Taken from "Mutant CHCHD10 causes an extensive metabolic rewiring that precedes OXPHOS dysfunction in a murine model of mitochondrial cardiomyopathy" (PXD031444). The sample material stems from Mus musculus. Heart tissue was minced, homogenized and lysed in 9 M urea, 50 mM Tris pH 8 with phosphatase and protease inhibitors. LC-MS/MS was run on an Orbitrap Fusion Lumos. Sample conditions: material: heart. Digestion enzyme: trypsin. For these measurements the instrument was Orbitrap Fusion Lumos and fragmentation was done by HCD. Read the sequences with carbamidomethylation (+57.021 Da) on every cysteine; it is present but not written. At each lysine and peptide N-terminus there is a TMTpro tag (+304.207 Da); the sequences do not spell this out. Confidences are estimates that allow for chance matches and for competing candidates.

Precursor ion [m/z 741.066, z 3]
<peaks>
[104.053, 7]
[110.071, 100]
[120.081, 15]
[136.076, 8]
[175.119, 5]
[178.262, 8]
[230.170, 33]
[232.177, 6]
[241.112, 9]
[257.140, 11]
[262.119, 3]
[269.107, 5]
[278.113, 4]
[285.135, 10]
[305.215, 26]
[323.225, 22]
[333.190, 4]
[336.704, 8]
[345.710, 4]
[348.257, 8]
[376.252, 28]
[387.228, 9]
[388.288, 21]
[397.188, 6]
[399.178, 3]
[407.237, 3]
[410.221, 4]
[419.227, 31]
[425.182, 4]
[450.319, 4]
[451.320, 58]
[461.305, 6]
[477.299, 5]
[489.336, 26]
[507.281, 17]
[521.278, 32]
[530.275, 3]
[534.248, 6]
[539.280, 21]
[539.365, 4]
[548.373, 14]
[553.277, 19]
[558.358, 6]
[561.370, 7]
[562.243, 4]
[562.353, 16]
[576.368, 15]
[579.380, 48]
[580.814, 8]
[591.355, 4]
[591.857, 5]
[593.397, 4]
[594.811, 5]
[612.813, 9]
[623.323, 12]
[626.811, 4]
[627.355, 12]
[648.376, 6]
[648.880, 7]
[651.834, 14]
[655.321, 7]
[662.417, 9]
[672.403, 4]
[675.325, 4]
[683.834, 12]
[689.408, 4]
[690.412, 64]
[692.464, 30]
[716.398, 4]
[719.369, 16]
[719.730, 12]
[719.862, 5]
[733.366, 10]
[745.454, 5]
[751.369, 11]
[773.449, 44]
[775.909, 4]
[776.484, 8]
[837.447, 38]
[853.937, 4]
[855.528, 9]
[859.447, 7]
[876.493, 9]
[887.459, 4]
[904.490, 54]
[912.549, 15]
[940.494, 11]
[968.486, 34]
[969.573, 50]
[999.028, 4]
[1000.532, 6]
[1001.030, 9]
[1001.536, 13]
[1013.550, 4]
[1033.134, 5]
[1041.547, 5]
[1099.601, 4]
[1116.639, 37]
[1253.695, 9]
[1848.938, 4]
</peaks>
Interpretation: ALSNM[Oxidation]MHFGGYIQK [99%]
Modifications: oxidation on M5; Elemental formula: C87[13C]14H159N21[15N]4O26S2; Explained intensity: 66%; Cleavages seen: 13 of 13; Source protein: Troponin T, cardiac muscle (Tnnt2, P50752); Residues: 190-203; Measured neutral mass: 2220.176 Da; Residues whose order the peaks leave open: none
Marked peaks: 104.053 is immonium M, 110.071 is immonium H, 120.081 is immonium F, 136.076 is immonium Y, 241.112 is int. MH-CO, 257.140 is int. HF-CO, 262.119 is int. FGG, 269.107 is int. MH, 278.113 is int. GGY, 285.135 is int. HF, 305.215 is intact tag, 348.257 is a1, 376.252 is b1, 399.178 is int. HFGG, 425.182 is int. FGGY, 451.320 is y1, 489.336 is b2, 548.373 is a3, 553.277 is b7^2, 558.358 is b3-H2O, 561.370 is y2-H2O, 562.353 is y2-NH3, 576.368 is b3, 579.380 is y2, 626.811 is b8^2, 627.355 is y8^2, 655.321 is b9^2, 662.417 is a4, 672.403 is b4-H2O, 675.325 is b10-NH3^2, 683.834 is b10^2, 690.412 is b4, 692.464 is y3, 719.730 is precursor-CH4SO^3, 773.449 is b5-CH4SO, 837.447 is b5, 855.528 is y4, 904.490 is b6-CH4SO, 912.549 is y5, 940.494 is a6, 968.486 is b6, 969.573 is y6, 1041.547 is b7-CH4SO, 1116.639 is y7, 1253.695 is y8